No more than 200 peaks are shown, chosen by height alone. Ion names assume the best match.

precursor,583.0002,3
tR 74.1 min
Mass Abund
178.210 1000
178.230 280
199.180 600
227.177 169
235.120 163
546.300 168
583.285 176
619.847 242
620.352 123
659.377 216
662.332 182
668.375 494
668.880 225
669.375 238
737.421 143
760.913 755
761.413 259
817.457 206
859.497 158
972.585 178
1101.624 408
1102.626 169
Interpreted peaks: 546.300 is y3 +K[+114.0429]ER, 659.377 is y4 +L, 859.497 is y6 +SL, 972.585 is y7 +L, 1101.624 is y8 +E, 619.847 is y9 2+ +H, 668.375 is y10 2+ +P, 760.913 is y12 2+ +AN, 817.457 is y13 2+ +L, 227.177 is b2 +LL, 199.180 is a2, 235.120 is int PH, 620.352 is y9 2+ isotope, 668.880 is y10 2+ isotope, 761.413 is y12 2+ isotope, 1102.626 is y8 isotope
Best match: LLANPHELSLLK[+114.0429]ER, high
PTMs: a diglycine remnant of ubiquitin on K12
Elemental formula: C77H131N23O23
Mass error: -0.0 ppm
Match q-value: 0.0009
From protein: Protein DDI1 homolog 2 (DDI2, Q5TDH0)
Location: 142-155
Organism: Homo sapiens
Precursor neutral mass: 1745.979 Da
Cleavage: one end was not made by the enzyme
Residues whose order the peaks leave open: A3-N4, S9-L10, K12-R14

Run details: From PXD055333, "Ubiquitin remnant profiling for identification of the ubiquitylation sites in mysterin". Species of origin: Homo sapiens. Experimental condition: strain: HEK293T; material: cells; genotype: mysterin ATPase mutant (K2426A/K2775A) overexpression; extract: K-ε-GG ubiquitin remnant peptide enrichment. Digestion: trypsin. Mass spectrometer Orbitrap Fusion Lumos, fragmentation HCD.